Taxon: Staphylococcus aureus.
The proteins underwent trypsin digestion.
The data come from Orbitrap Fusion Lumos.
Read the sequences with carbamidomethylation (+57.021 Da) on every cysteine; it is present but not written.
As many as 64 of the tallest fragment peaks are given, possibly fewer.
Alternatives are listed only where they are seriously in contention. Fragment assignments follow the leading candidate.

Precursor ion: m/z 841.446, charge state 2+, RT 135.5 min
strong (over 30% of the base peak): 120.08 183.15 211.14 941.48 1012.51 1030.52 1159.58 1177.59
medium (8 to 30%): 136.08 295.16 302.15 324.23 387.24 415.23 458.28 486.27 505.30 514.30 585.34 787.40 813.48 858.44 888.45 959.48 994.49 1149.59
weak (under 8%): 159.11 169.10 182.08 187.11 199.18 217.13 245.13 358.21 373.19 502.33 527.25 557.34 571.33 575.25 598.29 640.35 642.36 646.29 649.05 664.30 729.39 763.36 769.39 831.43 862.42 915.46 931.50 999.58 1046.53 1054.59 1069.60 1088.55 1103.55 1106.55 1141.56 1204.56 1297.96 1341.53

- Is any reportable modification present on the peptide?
  No, there is none to report.

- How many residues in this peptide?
  Number of residues: 16.

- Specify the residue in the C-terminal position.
  Tyrosine, Y.

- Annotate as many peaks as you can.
  y1 +Y (182.08), y2 +L (295.16), y4 +PL (505.30), b2 +AP (169.10), b4 +FG (373.19), b5 +I (486.27), b6 +V (585.34), b7 +G (642.36), b8 +S (729.39), b9 +E (858.44), b10 +T (959.48), b11 +A (1030.52), b12 +F (1177.59), b10-H2O (941.48), b11-H2O (1012.51), b12-H2O (1159.58), a5 (458.28), a6 (557.34), a12 (1149.59), int PL-CO (183.15), int PL (211.14), int PF-CO (217.13), int PF (245.13), int PFG (302.15), int PLL (324.23), int FPL (358.21), int PFGI (415.23), int PFGIV (514.30), immonium F (120.08), immonium Y (136.08)

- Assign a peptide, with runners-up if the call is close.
  APFGIVGSETAFPLLY
Assignment confidence: 99%

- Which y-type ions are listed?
  y1, y2 and y4.

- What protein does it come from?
  Dihydroorotase (pyrC, P65905), residues 319 to 334.